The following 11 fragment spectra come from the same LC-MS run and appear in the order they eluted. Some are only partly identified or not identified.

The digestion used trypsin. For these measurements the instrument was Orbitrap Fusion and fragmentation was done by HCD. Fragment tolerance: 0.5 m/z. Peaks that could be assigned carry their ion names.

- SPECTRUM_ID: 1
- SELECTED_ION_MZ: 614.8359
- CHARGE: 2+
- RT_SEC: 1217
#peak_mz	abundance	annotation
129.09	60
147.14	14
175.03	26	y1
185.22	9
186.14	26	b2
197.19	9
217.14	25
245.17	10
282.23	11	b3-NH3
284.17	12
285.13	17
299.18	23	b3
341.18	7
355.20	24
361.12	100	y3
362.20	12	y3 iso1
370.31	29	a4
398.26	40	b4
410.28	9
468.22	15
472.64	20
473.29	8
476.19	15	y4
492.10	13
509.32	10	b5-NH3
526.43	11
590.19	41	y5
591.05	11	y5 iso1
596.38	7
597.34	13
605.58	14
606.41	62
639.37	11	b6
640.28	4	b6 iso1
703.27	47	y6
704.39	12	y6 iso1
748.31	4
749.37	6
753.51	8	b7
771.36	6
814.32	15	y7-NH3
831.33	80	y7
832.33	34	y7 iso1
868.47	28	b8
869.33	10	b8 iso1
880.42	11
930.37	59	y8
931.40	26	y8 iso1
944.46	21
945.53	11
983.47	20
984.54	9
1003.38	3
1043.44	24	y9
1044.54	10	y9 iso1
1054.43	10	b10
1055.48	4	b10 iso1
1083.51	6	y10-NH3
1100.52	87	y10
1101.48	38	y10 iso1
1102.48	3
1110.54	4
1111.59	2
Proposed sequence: KGLVQINN(+0.98)GER, probability 98%
Theoretical neutral mass: 1227.6571 Da | Precursor mass error: +0.1 ppm | Neutral mass: 1227.657 Da

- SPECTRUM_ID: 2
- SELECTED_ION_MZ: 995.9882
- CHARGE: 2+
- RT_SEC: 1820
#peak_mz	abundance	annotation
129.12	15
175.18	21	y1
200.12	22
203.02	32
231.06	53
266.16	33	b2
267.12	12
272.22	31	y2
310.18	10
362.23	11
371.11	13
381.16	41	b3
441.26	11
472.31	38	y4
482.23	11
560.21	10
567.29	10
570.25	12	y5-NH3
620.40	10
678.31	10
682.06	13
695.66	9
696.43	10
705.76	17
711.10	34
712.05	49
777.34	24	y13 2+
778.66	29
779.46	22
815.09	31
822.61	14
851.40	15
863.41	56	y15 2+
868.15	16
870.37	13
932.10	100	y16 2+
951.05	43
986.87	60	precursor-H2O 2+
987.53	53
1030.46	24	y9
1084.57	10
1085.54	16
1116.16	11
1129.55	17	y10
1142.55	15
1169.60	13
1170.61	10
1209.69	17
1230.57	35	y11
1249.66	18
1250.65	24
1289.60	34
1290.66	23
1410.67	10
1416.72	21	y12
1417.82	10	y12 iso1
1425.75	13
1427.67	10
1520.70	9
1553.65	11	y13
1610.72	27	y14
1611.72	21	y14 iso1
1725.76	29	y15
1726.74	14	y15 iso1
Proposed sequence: KHN(+0.98)GHWTVELNSDSIPR, probability 90%
Theoretical neutral mass: 1989.9657 Da | Precursor mass error: -1.9 ppm | Neutral mass: 1989.962 Da

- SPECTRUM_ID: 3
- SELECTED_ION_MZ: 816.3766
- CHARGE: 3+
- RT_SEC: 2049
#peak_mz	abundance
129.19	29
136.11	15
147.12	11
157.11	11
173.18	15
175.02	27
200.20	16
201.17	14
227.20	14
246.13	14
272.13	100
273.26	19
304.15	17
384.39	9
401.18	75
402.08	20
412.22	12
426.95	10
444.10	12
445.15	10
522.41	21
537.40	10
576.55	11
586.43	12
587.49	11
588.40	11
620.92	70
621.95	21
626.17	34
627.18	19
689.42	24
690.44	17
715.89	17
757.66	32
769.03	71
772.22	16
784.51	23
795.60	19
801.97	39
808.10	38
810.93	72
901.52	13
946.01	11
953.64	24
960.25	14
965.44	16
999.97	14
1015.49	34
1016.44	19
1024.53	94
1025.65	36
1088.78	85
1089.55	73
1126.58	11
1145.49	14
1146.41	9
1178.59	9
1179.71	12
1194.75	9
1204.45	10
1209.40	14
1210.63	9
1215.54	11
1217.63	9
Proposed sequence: unassigned
Neutral mass: 2446.108 Da

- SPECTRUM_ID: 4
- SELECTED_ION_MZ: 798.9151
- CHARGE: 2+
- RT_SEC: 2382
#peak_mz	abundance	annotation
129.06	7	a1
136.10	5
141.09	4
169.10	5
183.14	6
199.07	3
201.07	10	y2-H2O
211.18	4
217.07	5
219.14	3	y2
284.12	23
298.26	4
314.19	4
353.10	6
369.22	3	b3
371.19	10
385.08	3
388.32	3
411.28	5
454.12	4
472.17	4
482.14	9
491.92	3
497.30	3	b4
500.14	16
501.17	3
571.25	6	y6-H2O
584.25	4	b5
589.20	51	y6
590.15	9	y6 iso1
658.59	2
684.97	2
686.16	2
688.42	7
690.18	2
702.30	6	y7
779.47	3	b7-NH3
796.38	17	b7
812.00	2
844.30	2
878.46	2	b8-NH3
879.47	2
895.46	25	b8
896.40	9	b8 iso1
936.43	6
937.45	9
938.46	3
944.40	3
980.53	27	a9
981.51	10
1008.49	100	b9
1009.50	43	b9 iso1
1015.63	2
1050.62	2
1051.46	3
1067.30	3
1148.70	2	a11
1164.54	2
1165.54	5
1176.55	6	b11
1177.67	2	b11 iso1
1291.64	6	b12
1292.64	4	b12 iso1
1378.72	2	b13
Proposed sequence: RIVQSPDVIPADSEA, probability 99%
Theoretical neutral mass: 1595.8155 Da | Precursor mass error: +0.1 ppm | Neutral mass: 1595.816 Da | Peptide ends: one end was not made by the enzyme

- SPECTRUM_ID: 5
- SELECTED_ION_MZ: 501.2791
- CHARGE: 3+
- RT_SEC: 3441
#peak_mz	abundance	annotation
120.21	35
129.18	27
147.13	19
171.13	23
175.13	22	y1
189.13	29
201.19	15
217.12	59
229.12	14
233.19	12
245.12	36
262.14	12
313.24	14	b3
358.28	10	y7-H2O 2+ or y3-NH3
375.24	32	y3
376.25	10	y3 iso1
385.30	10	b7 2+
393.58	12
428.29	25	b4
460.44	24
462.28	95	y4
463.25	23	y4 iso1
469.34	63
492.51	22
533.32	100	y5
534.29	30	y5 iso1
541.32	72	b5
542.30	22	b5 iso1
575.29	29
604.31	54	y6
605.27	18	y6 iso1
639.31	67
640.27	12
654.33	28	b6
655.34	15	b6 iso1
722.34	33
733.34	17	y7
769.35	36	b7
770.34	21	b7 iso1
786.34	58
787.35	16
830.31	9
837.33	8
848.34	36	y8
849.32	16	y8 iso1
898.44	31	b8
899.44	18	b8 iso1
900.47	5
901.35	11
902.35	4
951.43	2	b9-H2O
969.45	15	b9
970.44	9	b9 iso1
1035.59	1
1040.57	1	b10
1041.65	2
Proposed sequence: KAIDLIDEAASSIR, probability 98%
Theoretical neutral mass: 1500.8148 Da | Precursor mass error: +0.5 ppm | Neutral mass: 1500.815 Da | Peptide ends: one end was not made by the enzyme

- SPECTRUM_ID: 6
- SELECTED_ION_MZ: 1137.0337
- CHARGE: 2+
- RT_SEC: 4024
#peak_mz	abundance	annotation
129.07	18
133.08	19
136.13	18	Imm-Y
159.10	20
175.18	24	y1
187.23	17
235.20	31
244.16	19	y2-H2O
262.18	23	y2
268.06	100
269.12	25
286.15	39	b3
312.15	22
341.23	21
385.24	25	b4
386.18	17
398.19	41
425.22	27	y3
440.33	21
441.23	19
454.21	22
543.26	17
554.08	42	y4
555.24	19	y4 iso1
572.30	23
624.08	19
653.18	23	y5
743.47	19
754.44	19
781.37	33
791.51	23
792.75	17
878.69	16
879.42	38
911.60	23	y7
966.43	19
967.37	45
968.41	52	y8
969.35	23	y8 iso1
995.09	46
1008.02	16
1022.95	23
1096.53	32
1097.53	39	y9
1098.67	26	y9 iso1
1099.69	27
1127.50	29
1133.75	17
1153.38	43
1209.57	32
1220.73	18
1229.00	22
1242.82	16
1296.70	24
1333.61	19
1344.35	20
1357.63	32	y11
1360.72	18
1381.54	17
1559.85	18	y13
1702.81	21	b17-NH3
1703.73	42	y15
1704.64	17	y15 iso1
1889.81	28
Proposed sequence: ATIVNAGSSDFLEGEQ(+0.98)VEYSR, probability 45%; else ATIVN(+0.98)AGSSDFLEGEQVEYSR, probability 15%; else something unlisted, probability 40%
Neutral mass: 2272.053 Da

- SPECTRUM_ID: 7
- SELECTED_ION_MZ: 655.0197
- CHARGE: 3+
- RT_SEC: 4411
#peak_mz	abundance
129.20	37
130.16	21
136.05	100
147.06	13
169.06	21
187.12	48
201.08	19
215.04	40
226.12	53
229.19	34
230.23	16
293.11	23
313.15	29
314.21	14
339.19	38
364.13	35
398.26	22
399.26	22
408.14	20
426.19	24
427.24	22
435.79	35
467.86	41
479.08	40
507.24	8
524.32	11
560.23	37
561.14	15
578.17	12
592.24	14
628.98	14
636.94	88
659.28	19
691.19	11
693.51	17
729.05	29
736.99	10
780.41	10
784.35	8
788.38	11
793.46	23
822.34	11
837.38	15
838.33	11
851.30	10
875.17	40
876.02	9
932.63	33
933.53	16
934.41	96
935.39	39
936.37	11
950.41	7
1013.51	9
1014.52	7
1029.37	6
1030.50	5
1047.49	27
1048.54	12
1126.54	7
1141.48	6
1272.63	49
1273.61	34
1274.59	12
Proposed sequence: no confident match
Neutral mass: 1962.037 Da

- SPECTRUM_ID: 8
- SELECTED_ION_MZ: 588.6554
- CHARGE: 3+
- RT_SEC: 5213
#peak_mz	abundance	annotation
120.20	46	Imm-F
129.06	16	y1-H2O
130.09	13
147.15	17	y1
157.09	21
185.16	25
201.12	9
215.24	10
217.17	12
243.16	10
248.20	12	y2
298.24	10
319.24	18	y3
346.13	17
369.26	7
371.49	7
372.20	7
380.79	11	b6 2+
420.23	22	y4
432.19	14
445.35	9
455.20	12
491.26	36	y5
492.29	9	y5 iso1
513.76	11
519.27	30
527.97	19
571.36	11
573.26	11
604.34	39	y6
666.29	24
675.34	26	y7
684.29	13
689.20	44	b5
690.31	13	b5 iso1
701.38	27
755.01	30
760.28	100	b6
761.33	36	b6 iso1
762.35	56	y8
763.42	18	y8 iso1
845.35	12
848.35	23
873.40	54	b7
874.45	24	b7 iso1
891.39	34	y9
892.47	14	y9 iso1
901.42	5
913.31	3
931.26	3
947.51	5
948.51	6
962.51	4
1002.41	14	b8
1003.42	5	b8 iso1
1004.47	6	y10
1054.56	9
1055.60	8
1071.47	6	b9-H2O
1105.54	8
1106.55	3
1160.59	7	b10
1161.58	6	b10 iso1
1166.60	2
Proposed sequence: (+42.01)-EKIFEALESALATATK, probability 20%; else EK(+42.01)IFEALESALATATK, probability 15%; else something unlisted, probability 65%
Neutral mass: 1762.944 Da

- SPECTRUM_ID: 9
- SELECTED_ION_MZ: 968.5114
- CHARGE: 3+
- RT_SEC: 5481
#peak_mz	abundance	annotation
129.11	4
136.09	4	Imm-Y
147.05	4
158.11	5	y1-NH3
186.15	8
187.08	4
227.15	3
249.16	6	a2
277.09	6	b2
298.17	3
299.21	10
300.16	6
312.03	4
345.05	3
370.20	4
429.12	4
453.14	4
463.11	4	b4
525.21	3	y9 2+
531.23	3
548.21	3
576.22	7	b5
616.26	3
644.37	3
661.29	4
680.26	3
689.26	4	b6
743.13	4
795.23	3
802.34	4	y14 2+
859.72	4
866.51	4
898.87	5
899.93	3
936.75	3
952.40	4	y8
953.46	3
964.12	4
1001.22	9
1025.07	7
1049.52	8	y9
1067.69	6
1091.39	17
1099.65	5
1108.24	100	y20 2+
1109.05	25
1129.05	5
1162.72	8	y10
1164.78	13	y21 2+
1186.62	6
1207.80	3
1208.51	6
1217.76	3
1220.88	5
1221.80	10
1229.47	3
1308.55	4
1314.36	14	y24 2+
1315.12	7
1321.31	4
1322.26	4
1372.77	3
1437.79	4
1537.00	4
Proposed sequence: FEGELIPASQIDRLATLPTYEEAIAR, probability 90%
Theoretical neutral mass: 2902.5076 Da | Precursor mass error: +1.6 ppm | Neutral mass: 2902.512 Da | Peptide ends: one end was not made by the enzyme

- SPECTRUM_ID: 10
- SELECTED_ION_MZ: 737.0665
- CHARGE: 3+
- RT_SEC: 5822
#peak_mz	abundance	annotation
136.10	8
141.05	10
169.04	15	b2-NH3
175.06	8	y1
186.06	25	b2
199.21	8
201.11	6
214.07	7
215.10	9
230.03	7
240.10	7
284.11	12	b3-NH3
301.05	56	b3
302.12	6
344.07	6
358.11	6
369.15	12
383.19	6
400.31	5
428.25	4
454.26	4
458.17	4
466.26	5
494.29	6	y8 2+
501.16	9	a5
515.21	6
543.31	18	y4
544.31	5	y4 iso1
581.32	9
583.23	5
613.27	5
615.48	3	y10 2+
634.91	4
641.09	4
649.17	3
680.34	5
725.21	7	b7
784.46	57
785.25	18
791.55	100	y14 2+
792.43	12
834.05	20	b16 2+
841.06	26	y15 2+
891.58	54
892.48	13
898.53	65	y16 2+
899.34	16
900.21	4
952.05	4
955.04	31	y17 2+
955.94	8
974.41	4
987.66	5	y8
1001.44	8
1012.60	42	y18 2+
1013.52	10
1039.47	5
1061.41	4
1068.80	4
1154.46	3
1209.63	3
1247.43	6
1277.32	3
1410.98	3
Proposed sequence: ANDIDVPAALID(+14.02)SEIDVLRR, probability 30%; else ANDIDVPAALIDSEID(+14.02)VLRR, probability 25%; else ANDID(+14.02)VPAALIDSEIDVLRR, probability 15%; else ANDIDVPAALIDSE(+14.02)IDVLRR, probability 10%; else something unlisted, probability 20%
Neutral mass: 2208.178 Da

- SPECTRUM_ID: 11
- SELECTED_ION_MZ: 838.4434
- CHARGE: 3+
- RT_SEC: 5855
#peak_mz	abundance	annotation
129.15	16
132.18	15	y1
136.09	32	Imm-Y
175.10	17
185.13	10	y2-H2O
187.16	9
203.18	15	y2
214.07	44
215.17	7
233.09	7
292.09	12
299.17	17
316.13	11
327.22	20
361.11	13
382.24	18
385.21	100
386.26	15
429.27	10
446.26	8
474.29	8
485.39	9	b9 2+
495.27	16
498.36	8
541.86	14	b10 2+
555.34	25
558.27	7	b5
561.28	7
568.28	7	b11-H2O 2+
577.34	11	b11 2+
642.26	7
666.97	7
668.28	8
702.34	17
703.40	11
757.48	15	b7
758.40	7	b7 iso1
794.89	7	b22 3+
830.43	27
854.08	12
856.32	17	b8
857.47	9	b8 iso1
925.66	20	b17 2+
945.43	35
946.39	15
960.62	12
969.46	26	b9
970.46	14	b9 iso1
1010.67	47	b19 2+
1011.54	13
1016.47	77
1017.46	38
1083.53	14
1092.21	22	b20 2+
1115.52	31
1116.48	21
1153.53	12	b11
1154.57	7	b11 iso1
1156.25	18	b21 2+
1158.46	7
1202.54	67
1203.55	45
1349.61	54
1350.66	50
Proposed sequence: ASVYHQAVILALSPFHN(+0.98)AVYQAL, probability 80%; else ASVYHQAVILALSPFHNAVYQ(+0.98)AL, probability 5%
Neutral mass: 2512.308 Da